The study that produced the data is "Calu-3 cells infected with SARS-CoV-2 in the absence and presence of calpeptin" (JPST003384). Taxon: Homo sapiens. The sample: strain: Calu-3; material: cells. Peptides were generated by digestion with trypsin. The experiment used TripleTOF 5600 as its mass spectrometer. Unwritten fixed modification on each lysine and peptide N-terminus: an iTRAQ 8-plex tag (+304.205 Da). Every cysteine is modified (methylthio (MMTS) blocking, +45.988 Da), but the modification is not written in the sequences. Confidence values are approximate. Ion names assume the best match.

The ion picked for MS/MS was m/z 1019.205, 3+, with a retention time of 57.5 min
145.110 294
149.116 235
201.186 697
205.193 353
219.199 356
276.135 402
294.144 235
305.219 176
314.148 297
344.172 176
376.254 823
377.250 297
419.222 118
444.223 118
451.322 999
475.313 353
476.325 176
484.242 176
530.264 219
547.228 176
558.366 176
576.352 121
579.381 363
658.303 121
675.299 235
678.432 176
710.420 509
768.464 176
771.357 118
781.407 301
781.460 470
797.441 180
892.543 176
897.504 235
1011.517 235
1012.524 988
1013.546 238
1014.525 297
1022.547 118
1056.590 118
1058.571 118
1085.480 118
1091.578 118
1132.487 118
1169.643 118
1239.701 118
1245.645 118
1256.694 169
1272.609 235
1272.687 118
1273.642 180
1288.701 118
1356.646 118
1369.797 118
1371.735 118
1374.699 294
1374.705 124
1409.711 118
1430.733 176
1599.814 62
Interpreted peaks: 451.322 [y1], 579.381 [y2], 710.420 [y3], 781.460 [y4], 1056.590 [y6], 1169.643 [y7], 1256.694 [y8], 1369.797 [y9], 1022.547 [y15++], 376.254 [b1], 475.313 [b2], 897.504 [b6], 1012.524 [b7], 1430.733 [b11], 1239.701 [y8-NH3], 558.366 [b3-H2O], 1091.578 [b8-H2O], 1013.546 [precursor-NH3+++], 276.135 [int. FQ], 314.148 [int. GQQ]
Putative peptide: AVTGYTDPYTGQQISLFQAMQK
How sure: 99%
Modifications: only the fixed ones; Calculated mass: 3054.5946 Da; Explained intensity: 47%; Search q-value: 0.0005